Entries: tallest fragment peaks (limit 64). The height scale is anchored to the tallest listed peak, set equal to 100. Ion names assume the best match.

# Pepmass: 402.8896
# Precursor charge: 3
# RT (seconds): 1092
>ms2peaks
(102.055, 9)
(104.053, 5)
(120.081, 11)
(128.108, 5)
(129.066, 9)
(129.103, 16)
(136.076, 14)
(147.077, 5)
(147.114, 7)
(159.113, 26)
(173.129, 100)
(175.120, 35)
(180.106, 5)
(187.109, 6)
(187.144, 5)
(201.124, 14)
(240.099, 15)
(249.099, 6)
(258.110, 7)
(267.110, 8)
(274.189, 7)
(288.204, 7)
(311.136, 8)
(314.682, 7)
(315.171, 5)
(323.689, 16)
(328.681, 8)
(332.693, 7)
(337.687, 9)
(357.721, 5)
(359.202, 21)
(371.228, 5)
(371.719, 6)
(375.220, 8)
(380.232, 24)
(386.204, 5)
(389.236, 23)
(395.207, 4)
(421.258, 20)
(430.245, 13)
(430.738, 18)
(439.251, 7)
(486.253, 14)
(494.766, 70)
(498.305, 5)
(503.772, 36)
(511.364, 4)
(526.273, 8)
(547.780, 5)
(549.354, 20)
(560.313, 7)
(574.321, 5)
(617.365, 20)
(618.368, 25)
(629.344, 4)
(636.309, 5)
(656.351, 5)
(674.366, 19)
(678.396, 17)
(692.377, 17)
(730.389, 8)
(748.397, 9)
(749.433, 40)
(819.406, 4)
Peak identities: y(1) at 175.12, y(2) at 274.19, y(3) at 421.26, y(4) at 549.35, y(5) at 678.40, y(6) at 749.43, y(6) 2+ at 375.22, y(7) 2+ at 439.25, y(8) 2+ at 503.77, y(9) 2+ at 560.31, b(2) at 201.12, y(7)-H2O 2+ at 430.25, y(7)-NH3 2+ at 430.74, y(8)-H2O 2+ at 494.77, a(2) at 173.13, int EQ-H2O at 240.10, int EQ at 258.11, immonium E at 102.06, immonium F at 120.08
Ranked matches: {"SIEQAEKFVR": 0.99}
Chemical formula: C53H87N15O17
Error: +5.4 ppm
Intensity explained: 51%
Bond coverage: 9 of 9
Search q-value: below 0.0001
From protein: DUF169 domain-containing protein (DVU_0186, Q72FM7)
Position in protein: 101-110
Stretches of unproven order: none

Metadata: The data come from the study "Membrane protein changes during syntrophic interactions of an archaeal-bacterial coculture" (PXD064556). The study's record names Nitratidesulfovibrio vulgaris str. Hildenborough and Methanococcus maripaludis S2. The proteins had been digested by trypsin. Fragmentation by HCD; spectra measured on Orbitrap Exploris 480.